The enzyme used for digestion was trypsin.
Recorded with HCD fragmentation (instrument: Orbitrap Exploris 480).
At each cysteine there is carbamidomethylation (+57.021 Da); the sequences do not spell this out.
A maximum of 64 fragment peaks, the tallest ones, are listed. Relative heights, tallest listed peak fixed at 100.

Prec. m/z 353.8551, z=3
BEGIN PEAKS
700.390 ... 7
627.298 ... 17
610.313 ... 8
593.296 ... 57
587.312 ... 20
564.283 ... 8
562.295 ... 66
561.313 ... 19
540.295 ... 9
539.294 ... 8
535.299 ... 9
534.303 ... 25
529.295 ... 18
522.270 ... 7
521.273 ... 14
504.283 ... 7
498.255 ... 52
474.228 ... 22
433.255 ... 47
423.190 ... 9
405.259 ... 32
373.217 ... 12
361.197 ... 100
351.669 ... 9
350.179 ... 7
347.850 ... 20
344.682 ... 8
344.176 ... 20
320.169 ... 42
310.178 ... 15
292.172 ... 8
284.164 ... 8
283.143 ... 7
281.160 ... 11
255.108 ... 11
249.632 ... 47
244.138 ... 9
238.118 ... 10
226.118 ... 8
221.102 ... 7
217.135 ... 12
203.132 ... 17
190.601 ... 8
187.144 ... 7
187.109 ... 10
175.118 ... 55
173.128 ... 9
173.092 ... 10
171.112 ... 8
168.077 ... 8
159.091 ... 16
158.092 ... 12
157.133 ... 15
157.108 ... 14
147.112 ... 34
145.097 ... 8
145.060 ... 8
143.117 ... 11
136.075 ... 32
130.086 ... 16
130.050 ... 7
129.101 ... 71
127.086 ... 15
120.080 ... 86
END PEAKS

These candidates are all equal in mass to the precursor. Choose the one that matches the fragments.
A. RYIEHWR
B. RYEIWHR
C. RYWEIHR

A - RYIEHWR.

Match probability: 99%
Assigned peaks:
175.118 y1
361.197 y2
498.255 y3
249.632 y3 2+
627.298 y4
320.169 b2
433.255 b3
562.295 b4
350.179 b5 2+
157.108 y1-H2O
158.092 y1-NH3
344.176 y2-NH3
292.172 a2
405.259 a3
534.303 a4
347.850 p-H2O 3+
136.075 Y immonium
159.091 W immonium